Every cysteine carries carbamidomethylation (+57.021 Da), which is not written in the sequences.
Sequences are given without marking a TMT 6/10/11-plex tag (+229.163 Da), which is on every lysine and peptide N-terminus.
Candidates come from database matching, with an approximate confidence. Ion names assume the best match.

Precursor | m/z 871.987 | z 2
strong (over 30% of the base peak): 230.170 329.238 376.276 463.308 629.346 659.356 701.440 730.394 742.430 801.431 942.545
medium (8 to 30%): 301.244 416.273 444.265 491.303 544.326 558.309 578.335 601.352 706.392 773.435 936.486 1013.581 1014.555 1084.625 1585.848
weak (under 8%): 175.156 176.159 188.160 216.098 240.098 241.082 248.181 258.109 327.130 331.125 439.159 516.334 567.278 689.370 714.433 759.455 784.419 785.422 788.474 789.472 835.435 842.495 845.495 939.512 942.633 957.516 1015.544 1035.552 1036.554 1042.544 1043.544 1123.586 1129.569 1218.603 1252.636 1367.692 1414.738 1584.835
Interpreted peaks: {"376.28": "y1", "491.30": "y2", "701.44": "y4", "788.47": "y5", "845.50": "y6", "942.55": "y7", "1013.58": "y8", "1084.63": "y9", "1414.74": "y12", "329.24": "b1", "416.27": "b2", "544.33": "b3", "659.36": "b4", "730.39": "b5", "801.43": "b6", "1042.54": "b9", "1367.69": "b12", "301.24": "a1", "516.33": "a3", "773.44": "a6", "216.10": "int SQ", "258.11": "int DAA", "331.13": "int SQD", "567.28": "int PGSPLD", "230.17": "cleaved tag"}
Rank 1: VSQDAAPGSPLDK [very high, 99%]
PTMs: only the fixed ones | Theoretical neutral mass: 1741.9616 Da | Matched intensity: 62% | Cleavages seen: 11 of 12 | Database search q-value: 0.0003 | Neutral mass: 1741.959 Da | Order not shown by the fragments: P10-L11

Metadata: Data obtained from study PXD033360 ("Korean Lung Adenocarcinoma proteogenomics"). Sample origin: Homo sapiens. The proteins underwent trypsin digestion. How were the spectra acquired? On Q Exactive, using HCD.